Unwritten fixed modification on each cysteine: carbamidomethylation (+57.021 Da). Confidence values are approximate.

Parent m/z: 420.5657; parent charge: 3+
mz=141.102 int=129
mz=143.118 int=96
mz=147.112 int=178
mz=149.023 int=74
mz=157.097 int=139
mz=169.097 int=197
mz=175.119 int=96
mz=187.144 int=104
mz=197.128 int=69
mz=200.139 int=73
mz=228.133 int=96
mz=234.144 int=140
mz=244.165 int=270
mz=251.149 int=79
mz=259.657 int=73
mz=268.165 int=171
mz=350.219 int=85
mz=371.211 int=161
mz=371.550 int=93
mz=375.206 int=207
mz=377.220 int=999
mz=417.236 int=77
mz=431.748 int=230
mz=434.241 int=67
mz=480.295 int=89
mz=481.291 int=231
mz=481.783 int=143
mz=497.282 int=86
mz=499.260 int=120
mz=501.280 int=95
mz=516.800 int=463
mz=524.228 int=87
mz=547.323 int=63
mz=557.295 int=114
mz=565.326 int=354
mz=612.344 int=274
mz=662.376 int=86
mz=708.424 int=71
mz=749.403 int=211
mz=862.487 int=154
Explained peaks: y1 = 147.112, y2 = 234.144, y4 = 499.260, y5 = 612.344, y6 = 749.403, y6^2 = 375.206, y7 = 862.487, y7^2 = 431.748, y9^2 = 516.800, y10^2 = 565.326, y10^3 = 377.220, b10^2 = 557.295, PA-28 internal = 141.102, PA internal = 169.097, LH internal = 251.149, PAV internal = 268.165, VLH internal = 350.219
Interpretation: [+43.0058]-SPAVLHLQHSK
Confidence: 99%
PTMs: carbamylation on the N-terminus; Elemental formula: C55H90N18O16; Theoretical neutral mass: 1258.6782 Da; Bond coverage: 8 of 10; From protein: Phosphatidylinositol 3,4,5-trisphosphate 5-phosphatase 1 (INPP5D, Q92835); Species: Homo sapiens; Order not shown by the fragments: A3-V4, Q8-H9

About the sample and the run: Species: Homo sapiens. Sample conditions: strain: NB4; material: cells; medium: RPMI-1640; method: label-free nanoLC-MS/MS, Q Exactive, Top10 HCD. Digestion was done with trypsin. Dissociation method: HCD.